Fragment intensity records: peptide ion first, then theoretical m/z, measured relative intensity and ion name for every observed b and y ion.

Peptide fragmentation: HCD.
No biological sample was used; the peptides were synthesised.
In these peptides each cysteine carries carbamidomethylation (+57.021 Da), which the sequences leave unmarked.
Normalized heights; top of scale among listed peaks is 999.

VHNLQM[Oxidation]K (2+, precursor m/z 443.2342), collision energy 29
147.11 | 155 [y(1)]
237.13 | 644 [b(2)]
294.15 | 138 [y(2)]
351.18 | 121 [b(3)]
393.70 | 999 [y(6)^2+]
422.21 | 24 [y(3)]
464.26 | 21 [b(4)]
535.29 | 72 [y(4)]
592.32 | 56 [b(5)]
649.33 | 469 [y(5)]
786.39 | 76 [y(6)]

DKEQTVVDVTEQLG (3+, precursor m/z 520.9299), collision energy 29
187.09 | 47 [b(3)^2+]
244.13 | 312 [b(2)]
317.18 | 58 [y(3)]
558.28 | 112 [b(10)^2+]
622.80 | 999 [b(11)^2+]
723.38 | 47 [y(13)^2+]
1115.56 | 42 [b(10)]

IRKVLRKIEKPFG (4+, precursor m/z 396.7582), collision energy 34
199.65 | 51 [b(3)^2+]
223.11 | 391 [y(2)]
249.18 | 296 [b(4)^2+]
270.19 | 295 [b(2)]
320.16 | 999 [y(3)]
336.58 | 80 [b(8)^3+]
379.59 | 87 [b(9)^3+]
383.77 | 246 [b(6)^2+]
398.29 | 894 [b(3)]
422.29 | 596 [b(10)^3+]
447.82 | 746 [b(7)^2+]
448.26 | 104 [y(4)]
454.64 | 462 [b(11)^3+]
487.79 | 71 [y(8)^2+]
490.98 | 342 [y(12)^3+]
497.36 | 153 [b(4)]
504.36 | 134 [b(8)^2+]
544.33 | 514 [y(9)^2+]
568.88 | 772 [b(9)^2+]
577.30 | 142 [y(5)]
593.87 | 71 [y(10)^2+]
632.93 | 779 [b(10)^2+]

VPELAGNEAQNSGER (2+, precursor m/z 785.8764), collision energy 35
175.12 | 273 [y(1)]
197.13 | 466 [b(2)]
304.16 | 36 [y(2)]
326.17 | 713 [b(3)]
361.18 | 112 [y(3)]
439.26 | 195 [b(4)]
448.22 | 150 [y(4)]
510.29 | 74 [b(5)]
531.23 | 16 [y(10)^2+]
562.26 | 210 [y(5)]
623.29 | 37 [y(12)^2+]
681.36 | 13 [b(7)]
690.32 | 215 [y(6)]
736.34 | 280 [y(14)^2+]
761.35 | 499 [y(7)]
810.40 | 22 [b(8)]
890.40 | 261 [y(8)]
1004.44 | 230 [y(9)]
1061.46 | 999 [y(10)]
1132.50 | 863 [y(11)]
1245.58 | 381 [y(12)]
1374.62 | 254 [y(13)]
1471.68 | 62 [y(14)]

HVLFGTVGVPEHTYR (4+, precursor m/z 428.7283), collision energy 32
175.12 | 95 [y(1)]
237.13 | 222 [b(2)]
277.66 | 23 [b(5)^2+]
288.65 | 171 [y(4)^2+]
338.18 | 54 [y(2)]
350.22 | 187 [b(3)]
353.17 | 32 [y(5)^2+]
401.70 | 999 [y(6)^2+]
439.23 | 163 [y(3)]
451.23 | 28 [y(7)^2+]
479.74 | 50 [y(8)^2+]
497.29 | 77 [b(4)]
529.27 | 26 [y(9)^2+]
554.31 | 196 [b(5)]
576.29 | 307 [y(4)]
637.34 | 159 [b(12)^2+]
655.36 | 103 [b(6)]
705.33 | 140 [y(5)]
802.38 | 492 [y(6)]
958.47 | 55 [y(8)]